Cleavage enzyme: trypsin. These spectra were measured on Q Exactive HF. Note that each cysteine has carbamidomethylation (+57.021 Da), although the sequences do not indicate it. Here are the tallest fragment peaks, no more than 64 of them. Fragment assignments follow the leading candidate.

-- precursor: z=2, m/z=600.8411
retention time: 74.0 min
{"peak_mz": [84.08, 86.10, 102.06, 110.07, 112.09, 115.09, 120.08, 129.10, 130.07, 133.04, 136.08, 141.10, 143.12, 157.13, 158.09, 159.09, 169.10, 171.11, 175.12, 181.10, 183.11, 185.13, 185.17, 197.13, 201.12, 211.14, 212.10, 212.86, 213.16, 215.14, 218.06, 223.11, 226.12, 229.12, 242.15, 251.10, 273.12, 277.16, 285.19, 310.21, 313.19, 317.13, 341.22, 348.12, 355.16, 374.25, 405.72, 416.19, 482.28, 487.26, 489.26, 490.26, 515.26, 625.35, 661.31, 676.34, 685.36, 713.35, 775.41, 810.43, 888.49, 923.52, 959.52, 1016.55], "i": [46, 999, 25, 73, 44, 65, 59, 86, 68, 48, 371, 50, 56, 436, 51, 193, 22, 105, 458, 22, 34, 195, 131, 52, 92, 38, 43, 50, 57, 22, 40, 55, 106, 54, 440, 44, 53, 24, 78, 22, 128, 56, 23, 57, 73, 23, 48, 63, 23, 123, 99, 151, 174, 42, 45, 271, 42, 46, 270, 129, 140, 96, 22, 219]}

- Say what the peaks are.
  175.12 (y1), 490.26 (y4), 676.34 (y5), 775.41 (y6), 888.49 (y7), 1016.55 (y9), 185.13 (b2), 242.15 (b3), 313.19 (b4), 158.09 (y1-17), 273.12 (y2-17), 157.13 (a2), 285.19 (a4), 143.12 (int. LG-28), 171.11 (int. LG), 183.11 (int. TV-18), 185.17 (int. LV-28), 201.12 (int. TV), 213.16 (int. LV), 341.22 (int. GALV), 86.10 (imm(L/I)), 112.09 (imm(R-17)), 159.09 (imm(W))

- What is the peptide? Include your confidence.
  ALGALVWTVDR, 0.99